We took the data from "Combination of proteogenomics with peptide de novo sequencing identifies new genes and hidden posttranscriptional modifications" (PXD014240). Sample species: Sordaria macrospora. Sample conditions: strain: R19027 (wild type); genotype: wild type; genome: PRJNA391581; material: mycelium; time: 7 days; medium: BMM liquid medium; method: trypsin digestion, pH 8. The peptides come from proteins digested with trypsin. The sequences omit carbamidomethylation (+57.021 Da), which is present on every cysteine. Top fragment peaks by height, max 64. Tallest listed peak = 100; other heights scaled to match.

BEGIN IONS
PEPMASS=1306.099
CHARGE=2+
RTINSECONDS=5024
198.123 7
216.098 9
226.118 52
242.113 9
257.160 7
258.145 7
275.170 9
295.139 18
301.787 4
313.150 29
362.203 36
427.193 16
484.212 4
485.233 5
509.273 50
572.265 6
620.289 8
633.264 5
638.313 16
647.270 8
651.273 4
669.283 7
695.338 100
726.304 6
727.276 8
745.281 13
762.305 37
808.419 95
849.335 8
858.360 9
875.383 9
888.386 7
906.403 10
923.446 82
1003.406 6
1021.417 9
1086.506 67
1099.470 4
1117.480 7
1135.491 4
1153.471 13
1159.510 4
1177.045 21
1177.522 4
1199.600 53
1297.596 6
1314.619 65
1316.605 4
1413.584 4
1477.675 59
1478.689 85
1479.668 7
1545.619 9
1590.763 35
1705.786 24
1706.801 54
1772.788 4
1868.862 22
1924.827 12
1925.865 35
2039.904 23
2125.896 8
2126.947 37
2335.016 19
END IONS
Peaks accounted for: y2 at 275.170; y3 at 362.203; y4 at 509.273; y5 at 638.313; y6 at 695.338; y7 at 808.419; y8 at 923.446; y9 at 1086.506; y10 at 1199.600; y11 at 1314.619; y12 at 1477.675; y13 at 1590.763; y14 at 1705.786; y15 at 1868.862; y16 at 1925.865; y17 at 2039.904; y18 at 2126.947; b5 at 485.233; b6 at 572.265; b9 at 906.403; b10 at 1021.417; y2-H2O at 257.160; y2-NH3 at 258.145; y20-NH3 at 2335.016; b3-H2O at 242.113; b7-NH3 at 669.283; b8-NH3 at 726.304; b9-H2O at 888.386; b10-H2O at 1003.406; b11-NH3 at 1117.480; internal-PQ-CO at 198.123; internal-QS at 216.098; internal-PQ at 226.118; internal-SPQ-H2O at 295.139; internal-SPQ at 313.150; internal-PQSN at 427.193; internal-PQSNG at 484.212; y12 isotope at 1478.689
Peptide call: ATSPQSNGYDIYDLYDLGEFSQK 0.99
Elemental formula: C116H167N27O42; Theoretical neutral mass: 2610.1762 Da; Bonds covered: 17 of 22; Neutral mass: 2610.183 Da